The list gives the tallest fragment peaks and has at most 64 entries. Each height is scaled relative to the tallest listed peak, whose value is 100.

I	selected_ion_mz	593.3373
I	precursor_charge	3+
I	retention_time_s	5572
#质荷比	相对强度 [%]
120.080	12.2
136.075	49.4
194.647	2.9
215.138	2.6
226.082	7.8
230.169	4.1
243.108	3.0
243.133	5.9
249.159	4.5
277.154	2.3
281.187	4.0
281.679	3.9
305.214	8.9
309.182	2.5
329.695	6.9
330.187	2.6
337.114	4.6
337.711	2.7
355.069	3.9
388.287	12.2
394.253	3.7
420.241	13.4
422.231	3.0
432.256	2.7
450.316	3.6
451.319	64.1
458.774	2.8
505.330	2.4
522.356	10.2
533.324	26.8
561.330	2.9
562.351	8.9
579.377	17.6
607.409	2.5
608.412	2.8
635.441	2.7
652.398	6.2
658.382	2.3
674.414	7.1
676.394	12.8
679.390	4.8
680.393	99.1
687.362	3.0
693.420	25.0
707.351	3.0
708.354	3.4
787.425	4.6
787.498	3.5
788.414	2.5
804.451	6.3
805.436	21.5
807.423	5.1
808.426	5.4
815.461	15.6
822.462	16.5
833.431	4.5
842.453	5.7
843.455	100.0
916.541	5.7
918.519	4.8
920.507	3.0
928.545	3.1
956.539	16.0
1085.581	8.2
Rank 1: [TMTpro]-DIFYIENQK[TMTpro]
Estimated probability: 99%
Also possible: none close
Modifications: a TMTpro tag on the N-terminus and a TMTpro tag on K9 | Monoisotopic mass: 1776.9907 Da | Backbone bonds with an ion: 8 of 8 | Source protein: Phosphorylated adapter RNA export protein (PHAX, Q9H814) | Protein positions: 306-314
Peak identities: 843.455 is b4+, 680.393 is b3+, 451.319 is y1+, 136.075 is immonium Y, 533.324 is b2+, 693.420 is y3+, 805.436 is y4-NH3+, 579.377 is y2+, 822.462 is y4+, 956.539 is b5+, 815.461 is a4+, 420.241 is b1+, 676.394 is y3-NH3+, 120.080 is immonium F, 562.351 is y2-NH3+, 305.214 is tag ion, 1085.581 is b6+, 804.451 is y4-H2O+, 652.398 is a3+, 243.133 is int(IE), 918.519 is y5-NH3+, 249.159 is int(YI-CO), 281.679 is y2-NH3++, 928.545 is a5+, 243.108 is int(NQ), 215.138 is int(IE-CO), 505.330 is a2+, 277.154 is int(YI)

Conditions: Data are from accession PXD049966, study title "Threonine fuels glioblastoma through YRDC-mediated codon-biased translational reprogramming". Sample species: Homo sapiens. The study asks how threonine and the tRNA t6A-modifying enzyme YRDC support elevated translation in glioblastoma stem cells. Proteomes of patient-derived glioblastoma stem cells grown in control or threonine-altered medium were compared using multiplexed TMTpro labelling. Sample conditions: strain: GSC456; material: glioblastoma stem cells; health: glioblastoma; fraction: 04. enzyme=trypsin. Which instrument and fragmentation? Orbitrap Fusion Lumos and HCD.